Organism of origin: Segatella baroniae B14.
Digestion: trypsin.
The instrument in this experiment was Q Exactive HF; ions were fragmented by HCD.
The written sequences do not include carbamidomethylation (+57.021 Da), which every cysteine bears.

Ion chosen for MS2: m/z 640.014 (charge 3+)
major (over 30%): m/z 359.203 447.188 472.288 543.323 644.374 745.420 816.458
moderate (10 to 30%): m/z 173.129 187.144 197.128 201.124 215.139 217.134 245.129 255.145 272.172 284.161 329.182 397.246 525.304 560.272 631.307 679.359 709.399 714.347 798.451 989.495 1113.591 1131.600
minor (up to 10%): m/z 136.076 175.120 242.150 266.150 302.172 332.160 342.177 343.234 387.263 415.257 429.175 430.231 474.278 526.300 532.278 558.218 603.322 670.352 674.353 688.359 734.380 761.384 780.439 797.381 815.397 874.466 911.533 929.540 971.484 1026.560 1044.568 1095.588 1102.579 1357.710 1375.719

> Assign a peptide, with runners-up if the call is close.
LTSLQPFSDLATTALSPR
Estimated confidence: 0.99
Alternative assignments: -

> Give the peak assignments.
{"173.129": "int SL-CO", "175.120": "y1", "187.144": "a2", "197.128": "b2-H2O", "201.124": "int SL", "215.139": "b2", "217.134": "int PF-CO", "242.150": "int LQ", "245.129": "int PF", "255.145": "y2-NH3", "272.172": "y2", "284.161": "b3-H2O", "302.172": "b3", "329.182": "int SLQ", "332.160": "int PFS", "342.177": "y3-NH3", "359.203": "y3", "387.263": "a4", "397.246": "b4-H2O", "415.257": "b4", "430.231": "int TSLQ", "447.188": "int PFSD", "472.288": "y4", "525.304": "b5-H2O", "526.300": "y5-NH3", "560.272": "int PFSDL", "631.307": "int PFSDLA", "644.374": "y6", "679.359": "y13-H2O^2", "688.359": "y13^2", "745.420": "y7", "798.451": "y8-H2O", "816.458": "y8", "874.466": "b8", "911.533": "y9-H2O", "929.540": "y9", "971.484": "b9-H2O", "989.495": "b9", "1026.560": "y10-H2O", "1044.568": "y10", "1102.579": "b10", "1113.591": "y11-H2O", "1131.600": "y11", "1357.710": "b13-H2O", "1375.719": "b13"}